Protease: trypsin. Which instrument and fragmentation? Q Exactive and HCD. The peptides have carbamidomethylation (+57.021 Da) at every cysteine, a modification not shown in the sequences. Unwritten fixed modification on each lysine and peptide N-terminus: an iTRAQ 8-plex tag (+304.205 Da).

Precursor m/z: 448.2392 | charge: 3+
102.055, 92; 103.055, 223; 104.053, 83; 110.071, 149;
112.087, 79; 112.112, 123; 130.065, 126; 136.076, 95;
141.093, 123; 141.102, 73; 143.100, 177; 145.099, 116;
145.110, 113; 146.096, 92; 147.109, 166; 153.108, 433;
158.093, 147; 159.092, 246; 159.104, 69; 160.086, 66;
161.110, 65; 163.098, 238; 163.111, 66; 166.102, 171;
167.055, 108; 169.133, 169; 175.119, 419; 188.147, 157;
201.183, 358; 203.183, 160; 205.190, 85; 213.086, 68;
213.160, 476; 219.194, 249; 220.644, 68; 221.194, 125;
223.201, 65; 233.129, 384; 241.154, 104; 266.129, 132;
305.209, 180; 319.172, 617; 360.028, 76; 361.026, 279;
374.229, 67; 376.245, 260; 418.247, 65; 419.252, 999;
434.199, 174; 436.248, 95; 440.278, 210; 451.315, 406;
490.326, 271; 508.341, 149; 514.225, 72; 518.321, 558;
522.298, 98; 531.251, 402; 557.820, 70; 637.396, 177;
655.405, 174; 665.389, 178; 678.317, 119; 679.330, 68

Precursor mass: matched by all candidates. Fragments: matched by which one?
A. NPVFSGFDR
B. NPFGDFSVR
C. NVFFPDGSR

Selected: C, NVFFPDGSR.

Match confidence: secure
Peaks accounted for: 175.119 = y1, 319.172 = y3, 434.199 = y4, 531.251 = y5, 266.129 = y5++, 678.317 = y6, 419.252 = b1, 518.321 = b2, 665.389 = b3, 158.093 = y1-NH3, 514.225 = y5-NH3, 490.326 = a2, 637.396 = a3, 112.087 = imm. R-NH3, 305.209 = tag ion